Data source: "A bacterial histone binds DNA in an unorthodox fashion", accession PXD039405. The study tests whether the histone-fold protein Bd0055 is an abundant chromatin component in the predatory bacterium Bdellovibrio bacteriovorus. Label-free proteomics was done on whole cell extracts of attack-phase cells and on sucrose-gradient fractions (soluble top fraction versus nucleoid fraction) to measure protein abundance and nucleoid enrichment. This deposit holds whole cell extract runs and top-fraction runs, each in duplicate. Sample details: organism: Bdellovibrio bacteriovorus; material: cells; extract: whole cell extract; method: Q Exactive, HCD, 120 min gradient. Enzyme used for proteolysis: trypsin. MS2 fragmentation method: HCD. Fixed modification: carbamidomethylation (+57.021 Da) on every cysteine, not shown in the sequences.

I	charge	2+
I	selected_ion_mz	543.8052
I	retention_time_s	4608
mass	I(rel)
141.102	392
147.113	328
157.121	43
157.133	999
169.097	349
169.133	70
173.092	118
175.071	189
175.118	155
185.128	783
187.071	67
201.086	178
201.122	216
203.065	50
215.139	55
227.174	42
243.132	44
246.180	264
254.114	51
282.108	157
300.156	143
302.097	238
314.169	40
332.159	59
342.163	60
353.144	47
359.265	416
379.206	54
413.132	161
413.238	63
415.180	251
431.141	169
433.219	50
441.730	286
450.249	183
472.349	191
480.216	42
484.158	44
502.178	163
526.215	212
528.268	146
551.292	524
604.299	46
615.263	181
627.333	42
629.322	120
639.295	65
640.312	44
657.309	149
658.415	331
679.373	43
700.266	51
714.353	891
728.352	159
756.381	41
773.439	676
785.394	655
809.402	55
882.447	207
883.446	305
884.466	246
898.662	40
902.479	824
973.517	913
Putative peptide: IAEDGEILVK, probability 0.99
Mods: none
Molecular formula: C48H83N11O17
Error: -0.9 ppm
Cleavages seen: 8 of 9
Observed mass: 1085.596 Da
Peak labels:
147.113: y1+
246.180: y2+
359.265: y3+
472.349: y4+
658.415: y6+
773.439: y7+
902.479: y8+
973.517: y9+
185.128: b2+
314.169: b3+
615.263: b6+
728.352: b7+
884.466: y8-H2O+
157.133: a2+
173.092: int AE-CO
187.071: int GE
201.086: int AE
215.139: int EI-CO
227.174: int IL
243.132: int EI
300.156: int GEI
302.097: int EDG
413.238: int GEIL
415.180: int DGEI
431.141: int EDGE
Looks chimeric with: DSPAYTAGFR, 2+, precursor 542.76. Ions: y1+ 175.118, b2+ 203.065, y3+ 379.206, y5+ 551.292, y6+ 714.353, y7+ 785.394, y8+ 882.447